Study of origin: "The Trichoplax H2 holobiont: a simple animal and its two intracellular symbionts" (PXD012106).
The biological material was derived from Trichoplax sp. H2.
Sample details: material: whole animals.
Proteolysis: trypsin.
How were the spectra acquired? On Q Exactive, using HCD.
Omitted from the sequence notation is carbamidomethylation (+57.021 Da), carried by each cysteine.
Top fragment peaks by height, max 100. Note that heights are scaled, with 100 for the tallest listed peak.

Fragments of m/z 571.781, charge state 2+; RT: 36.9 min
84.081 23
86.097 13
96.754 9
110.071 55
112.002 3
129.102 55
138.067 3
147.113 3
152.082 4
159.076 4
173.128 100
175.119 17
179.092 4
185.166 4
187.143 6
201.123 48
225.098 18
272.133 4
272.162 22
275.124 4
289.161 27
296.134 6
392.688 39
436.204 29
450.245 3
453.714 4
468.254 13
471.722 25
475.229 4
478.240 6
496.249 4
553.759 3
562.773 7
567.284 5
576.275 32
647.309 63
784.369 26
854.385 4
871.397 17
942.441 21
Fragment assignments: 86.097 [imm(L/I)]; 110.071 [imm(H)]; 159.076 [internal AS]; 173.128 [a2]; 175.119 [y1]; 201.123 [b2]; 225.098 [internal SH]; 272.133 [y2-NH3]; 272.162 [b3]; 289.161 [y2]; 296.134 [internal ASH]; 392.688 [y7^2]; 436.204 [y8^2]; 468.254 [a5]; 471.722 [y9^2]; 475.229 [y4]; 478.240 [b5-H2O]; 496.249 [b5]; 562.773 [precursor-H2O^2]; 567.284 [b6]; 576.275 [y5]; 647.309 [y6]; 784.369 [y7]; 871.397 [y8]; 942.441 [y9]
Sequence: SLASHATGENR, 99%
Elemental formula: C45H75N17O18
Monoisotopic mass: 1141.5476 Da
Intensity explained: 82%
From protein: Uncharacterized protein (TRIADDRAFT_31080, B3S8M3)